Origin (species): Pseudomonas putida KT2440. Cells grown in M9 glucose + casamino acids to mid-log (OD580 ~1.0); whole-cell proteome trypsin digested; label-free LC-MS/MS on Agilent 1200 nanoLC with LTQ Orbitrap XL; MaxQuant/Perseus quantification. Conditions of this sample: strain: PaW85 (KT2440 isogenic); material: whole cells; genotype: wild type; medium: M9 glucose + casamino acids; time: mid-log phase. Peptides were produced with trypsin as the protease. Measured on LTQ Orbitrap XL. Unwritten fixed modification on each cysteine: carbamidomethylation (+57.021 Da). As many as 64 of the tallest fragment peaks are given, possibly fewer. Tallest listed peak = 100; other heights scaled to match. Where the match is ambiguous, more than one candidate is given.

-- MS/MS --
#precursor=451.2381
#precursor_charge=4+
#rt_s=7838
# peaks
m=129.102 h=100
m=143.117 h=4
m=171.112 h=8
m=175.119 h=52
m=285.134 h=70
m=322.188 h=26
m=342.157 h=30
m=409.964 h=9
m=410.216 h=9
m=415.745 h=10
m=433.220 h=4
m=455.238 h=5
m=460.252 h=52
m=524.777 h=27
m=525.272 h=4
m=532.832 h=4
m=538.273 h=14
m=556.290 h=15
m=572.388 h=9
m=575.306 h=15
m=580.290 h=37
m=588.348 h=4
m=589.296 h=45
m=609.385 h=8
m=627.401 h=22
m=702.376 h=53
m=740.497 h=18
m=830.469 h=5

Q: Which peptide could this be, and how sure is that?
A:
#1 FHGLTPTSMKLEGLDR - very strong

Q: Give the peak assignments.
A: y1 (175.119); y4 (460.252); y5 (589.296); y6 (702.376); y7 (830.469); y7^2 (415.745); y9^2 (524.777); y10^2 (575.306); b2 (285.134); b3 (342.157); b4 (455.238); b5 (556.290); b5-H2O (538.273); internal GL-CO (143.117); internal GL (171.112)

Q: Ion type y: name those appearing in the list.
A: y1, y4, y5, y6, y7, y9 and y10.

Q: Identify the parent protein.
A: Cofactor of beta-methylthiolation of ribosomal protein S12 (ycaO, Q88GU7), residues 694 to 709.

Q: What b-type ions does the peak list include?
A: b2, b3, b4 and b5.

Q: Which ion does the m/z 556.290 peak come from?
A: What appears at m/z 556.290 is b5, namely the first 5 residues (FHGLT), charge 1+.